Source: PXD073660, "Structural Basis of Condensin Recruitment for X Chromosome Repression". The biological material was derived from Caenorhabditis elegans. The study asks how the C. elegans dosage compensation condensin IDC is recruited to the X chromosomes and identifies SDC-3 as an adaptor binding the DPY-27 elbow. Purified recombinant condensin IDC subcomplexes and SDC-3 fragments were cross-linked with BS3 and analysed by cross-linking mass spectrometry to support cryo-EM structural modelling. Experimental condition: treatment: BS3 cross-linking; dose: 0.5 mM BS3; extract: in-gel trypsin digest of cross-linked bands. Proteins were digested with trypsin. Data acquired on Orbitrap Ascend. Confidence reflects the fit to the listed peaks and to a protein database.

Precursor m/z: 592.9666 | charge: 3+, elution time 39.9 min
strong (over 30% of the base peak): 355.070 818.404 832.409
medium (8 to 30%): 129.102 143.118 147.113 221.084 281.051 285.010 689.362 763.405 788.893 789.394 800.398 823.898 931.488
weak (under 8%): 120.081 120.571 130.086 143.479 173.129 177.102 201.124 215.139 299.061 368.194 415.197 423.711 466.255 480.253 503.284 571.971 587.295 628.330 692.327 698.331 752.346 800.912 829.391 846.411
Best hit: ISKQNM(+15.99)QLEWDQLK
Est. probability: 90%
PTMs: oxidation on M6; Chemical formula: C77H125N21O25S; Calculated mass: 1775.8876 Da; Precursor mass error: -5.4 ppm; From protein: Chromosome condensation protein dpy-27 (dpy-27, P48996); Protein positions: 446-459; Species: Caenorhabditis elegans; Measured neutral mass: 1775.878 Da; Order not shown by the fragments: K3-Q7, D11-L13
Assignments: [(147.113, "y1"), (503.284, "y4"), (689.362, "y5"), (818.404, "y6"), (931.488, "y7"), (788.893, "y12(2+)"), (832.409, "y13(2+)"), (201.124, "b2"), (846.411, "b7"), (423.711, "b7(2+)"), (480.253, "b8(2+)"), (129.102, "y1-H2O"), (130.086, "y1-NH3"), (800.398, "y6-H2O"), (823.898, "y13-NH3(2+)"), (829.391, "b7-NH3"), (415.197, "b7-NH3(2+)"), (173.129, "a2"), (587.295, "p-NH3(3+)"), (789.394, "y12(2+) isotope")]